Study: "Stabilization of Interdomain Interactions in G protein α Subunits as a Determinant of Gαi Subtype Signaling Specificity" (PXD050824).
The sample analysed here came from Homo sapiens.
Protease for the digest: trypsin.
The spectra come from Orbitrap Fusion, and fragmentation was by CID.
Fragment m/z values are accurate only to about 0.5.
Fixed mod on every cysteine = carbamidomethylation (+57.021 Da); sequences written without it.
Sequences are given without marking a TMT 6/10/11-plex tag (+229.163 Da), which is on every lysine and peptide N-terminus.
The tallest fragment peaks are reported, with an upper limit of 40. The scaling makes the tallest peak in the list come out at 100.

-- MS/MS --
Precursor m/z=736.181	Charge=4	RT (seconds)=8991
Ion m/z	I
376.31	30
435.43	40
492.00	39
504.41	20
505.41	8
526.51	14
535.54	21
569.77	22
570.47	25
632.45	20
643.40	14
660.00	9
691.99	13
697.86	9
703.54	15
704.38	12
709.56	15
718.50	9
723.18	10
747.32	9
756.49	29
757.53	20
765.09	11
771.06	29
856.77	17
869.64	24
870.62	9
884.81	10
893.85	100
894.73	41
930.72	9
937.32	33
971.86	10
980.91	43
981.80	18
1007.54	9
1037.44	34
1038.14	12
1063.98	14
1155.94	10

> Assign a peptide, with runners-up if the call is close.
  ADLNIILSSPEQLELFLLAQQK [99%]

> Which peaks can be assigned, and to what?
y1 at 376.31, b6(2+) at 435.43, b7(2+) at 492.00, y2 at 504.41, y2 iso1 at 505.41, b8(2+) at 535.54, y3 at 632.45, b4 at 643.40, y9(2+) at 660.00, b11(2+) at 691.99, y4 at 703.54, b5 at 756.49, b6 at 869.64, b6 iso1 at 870.62, y13(2+) at 893.85, y14(2+) at 937.32, y15(2+) at 980.91, y16(2+) at 1037.44, b17(2+) at 1063.98, b19(2+) at 1155.94